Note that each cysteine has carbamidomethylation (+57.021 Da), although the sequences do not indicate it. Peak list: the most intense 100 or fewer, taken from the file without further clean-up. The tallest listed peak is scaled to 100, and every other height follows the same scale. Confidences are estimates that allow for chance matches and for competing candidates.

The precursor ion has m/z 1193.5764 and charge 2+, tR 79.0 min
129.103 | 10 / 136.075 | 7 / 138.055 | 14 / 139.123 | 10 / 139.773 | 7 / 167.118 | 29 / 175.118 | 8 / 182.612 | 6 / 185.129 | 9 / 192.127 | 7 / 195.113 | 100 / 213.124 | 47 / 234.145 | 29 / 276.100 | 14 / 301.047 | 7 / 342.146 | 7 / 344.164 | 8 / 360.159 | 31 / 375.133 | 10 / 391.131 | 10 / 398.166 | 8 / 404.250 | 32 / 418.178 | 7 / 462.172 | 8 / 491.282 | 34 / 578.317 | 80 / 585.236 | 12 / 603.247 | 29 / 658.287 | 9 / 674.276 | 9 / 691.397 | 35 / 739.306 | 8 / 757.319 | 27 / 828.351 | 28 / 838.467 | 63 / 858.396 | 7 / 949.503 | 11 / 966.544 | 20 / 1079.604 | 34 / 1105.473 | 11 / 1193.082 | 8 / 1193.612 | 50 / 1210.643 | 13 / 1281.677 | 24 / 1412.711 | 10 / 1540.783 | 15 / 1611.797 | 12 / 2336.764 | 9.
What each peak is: 129.10 [y1-18], 185.13 [a2], 195.11 [b2-18], 213.12 [b2], 234.15 [y2], 276.10 [internal-M(+15.99)Q], 342.15 [b3-18], 360.16 [b3], 391.13 [internal-M(+15.99)QD], 404.25 [y4], 491.28 [y5], 578.32 [y6], 585.24 [b5-18], 603.25 [b5], 674.28 [b6], 691.40 [y7], 757.32 [b7-18], 828.35 [b8-18], 838.47 [y8], 949.50 [y9-17], 966.54 [y9], 1079.60 [y10], 1105.47 [b10], 1210.64 [y11], 1281.68 [y12], 1412.71 [y13], 1540.78 [y14], 1611.80 [y15]
Best candidate: (+42.01)-VAM(+15.99)QDATAQMAMLQFISSGLSK (moderate)

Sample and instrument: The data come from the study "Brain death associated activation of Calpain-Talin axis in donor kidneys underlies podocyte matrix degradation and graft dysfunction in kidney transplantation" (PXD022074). The sample material stems from Homo sapiens. The study asks whether proteolytic degradation of podocyte cytoskeletal proteins in kidneys donated after brain death relates to post-transplant graft dysfunction. Pooled donor kidney biopsies from suboptimal and good outcome groups were separated by SDS-PAGE, and gel lanes were cut into slices for protein topography and migration analysis (PROTOMAP). Each pool was run in two aliquot lanes. Conditions of this sample: run type: fraction series; material: kidney cortex biopsy, pooled; fraction: gel slice 09. The digestion used trypsin. The experiment used Q Exactive HF as its mass spectrometer.